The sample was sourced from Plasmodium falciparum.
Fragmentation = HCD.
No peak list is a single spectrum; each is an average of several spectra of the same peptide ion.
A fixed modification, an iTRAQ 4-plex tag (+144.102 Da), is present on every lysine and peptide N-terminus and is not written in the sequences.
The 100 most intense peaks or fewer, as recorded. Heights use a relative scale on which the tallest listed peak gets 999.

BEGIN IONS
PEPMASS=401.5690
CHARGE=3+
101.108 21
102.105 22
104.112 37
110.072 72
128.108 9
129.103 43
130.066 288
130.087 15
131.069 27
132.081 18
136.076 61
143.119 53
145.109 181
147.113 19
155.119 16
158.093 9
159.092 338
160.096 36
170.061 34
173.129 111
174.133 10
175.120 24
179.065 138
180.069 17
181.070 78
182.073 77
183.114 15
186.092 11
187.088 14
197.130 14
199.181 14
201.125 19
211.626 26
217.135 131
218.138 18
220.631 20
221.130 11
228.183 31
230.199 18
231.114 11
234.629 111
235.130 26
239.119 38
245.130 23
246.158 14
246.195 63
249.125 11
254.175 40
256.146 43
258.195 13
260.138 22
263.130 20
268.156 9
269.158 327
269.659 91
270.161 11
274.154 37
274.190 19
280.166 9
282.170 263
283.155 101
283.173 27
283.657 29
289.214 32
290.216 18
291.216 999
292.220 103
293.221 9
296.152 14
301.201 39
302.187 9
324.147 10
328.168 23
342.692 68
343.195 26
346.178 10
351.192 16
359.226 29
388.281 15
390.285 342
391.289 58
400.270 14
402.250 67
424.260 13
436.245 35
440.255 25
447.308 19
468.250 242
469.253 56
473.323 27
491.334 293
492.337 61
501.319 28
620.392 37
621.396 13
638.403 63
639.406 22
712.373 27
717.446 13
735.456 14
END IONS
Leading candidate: HWPFTVK
Confidence: almost certain
Mods: only the fixed ones | Elemental formula: C54[13C]6H87N13[15N]2O11 | Share of listed intensity explained: 65% | Backbone bonds with an ion: 6 of 6 | Order taken from the database: none
Annotation: immonium H = 110.072, intact tag = 145.109, immonium W = 159.092, immonium W isotope = 160.096, int TV-CO = 173.129, int TV-CO isotope = 174.133, int TV-H2O = 183.114, int TV = 201.125, int PF-CO = 217.135, int PF-CO isotope = 218.138, int FT-CO = 221.130, int FT-H2O = 231.114, b2^2+ = 234.629, b2^2+ isotope = 235.130, int PF = 245.130, int FT = 249.125, a1 = 254.175, b3-H2O^2+ = 274.154, y1-NH3 = 274.190, b1 = 282.170, b3^2+ = 283.155, b1 isotope = 283.173, b3^2+ isotope = 283.657, y1 = 291.216, y1 isotope = 292.220, y1 2nd isotope = 293.221, int PFT-H2O = 328.168, int PFT = 346.178, y5-H2O^2+ = 359.226, y2 = 390.285, y2 isotope = 391.289, a2 = 440.255, b2 = 468.250, b2 isotope = 469.253, y3-H2O = 473.323, y3 = 491.334, y3 isotope = 492.337, y4-H2O = 620.392, y4-H2O isotope = 621.396, y4 = 638.403, y4 isotope = 639.406, b4 = 712.373, y5-H2O = 717.446, y5 = 735.456